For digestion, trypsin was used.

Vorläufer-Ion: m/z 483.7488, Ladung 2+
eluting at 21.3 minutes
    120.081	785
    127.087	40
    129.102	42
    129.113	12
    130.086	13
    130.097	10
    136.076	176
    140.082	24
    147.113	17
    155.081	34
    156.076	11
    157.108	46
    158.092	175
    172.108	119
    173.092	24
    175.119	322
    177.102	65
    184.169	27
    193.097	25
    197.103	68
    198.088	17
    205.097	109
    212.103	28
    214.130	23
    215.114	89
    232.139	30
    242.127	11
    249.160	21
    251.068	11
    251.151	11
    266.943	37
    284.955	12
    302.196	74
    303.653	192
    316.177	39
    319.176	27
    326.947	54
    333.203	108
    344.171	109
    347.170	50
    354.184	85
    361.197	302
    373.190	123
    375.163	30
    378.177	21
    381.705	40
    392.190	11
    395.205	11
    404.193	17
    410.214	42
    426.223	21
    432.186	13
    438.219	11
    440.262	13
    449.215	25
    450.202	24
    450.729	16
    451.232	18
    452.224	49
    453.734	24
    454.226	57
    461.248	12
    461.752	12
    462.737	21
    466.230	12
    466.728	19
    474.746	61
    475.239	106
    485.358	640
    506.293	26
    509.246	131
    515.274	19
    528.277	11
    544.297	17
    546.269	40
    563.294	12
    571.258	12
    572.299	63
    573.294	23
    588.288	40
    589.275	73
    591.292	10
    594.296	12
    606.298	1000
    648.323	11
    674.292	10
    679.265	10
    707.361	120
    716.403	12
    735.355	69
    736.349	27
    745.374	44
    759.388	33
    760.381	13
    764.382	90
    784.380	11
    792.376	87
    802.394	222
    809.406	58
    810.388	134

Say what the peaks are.
606.298  y6
120.081  immonium F
175.119  y1
361.197  b3
802.394  y8-NH3
303.653  y6 2+
136.076  immonium Y
158.092  y1-NH3
509.246  y5
373.190  y7-NH3 2+
707.361  a7
344.171  b3-NH3
205.097  b2
333.203  a3
475.239  parent-NH3 2+
764.382  a8
215.114  y2-NH3
792.376  b8
589.275  y6-NH3
735.355  b7
177.102  a2
572.299  b6
474.746  parent-H2O 2+
452.224  y4
157.108  y1-H2O
745.374  y7-NH3
410.214  y8 2+
381.705  y7 2+
127.087  PG-CO internal
155.081  PG internal
232.139  y2
375.163  PGGY internal
212.103  PGG internal
214.130  y2-H2O
378.177  y3-NH3
515.274  b5
544.297  a6
432.186  PGGYG internal
129.113  immonium R
395.205  y3

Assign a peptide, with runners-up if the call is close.
1. FGRPGGYGR - very strong, 99%

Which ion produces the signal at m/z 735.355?
The ion at m/z 735.355 is b7, corresponding to the first 7 residues (FGRPGGY), charge 1+.

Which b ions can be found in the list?
b2, b3, b5, b6, b7 and b8.

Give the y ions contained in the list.
y1, y2, y3, y4, y5, y6, y7 and y8.

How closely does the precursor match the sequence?
From the calculated m/z, 483.7489, an error of -0.1 ppm follows.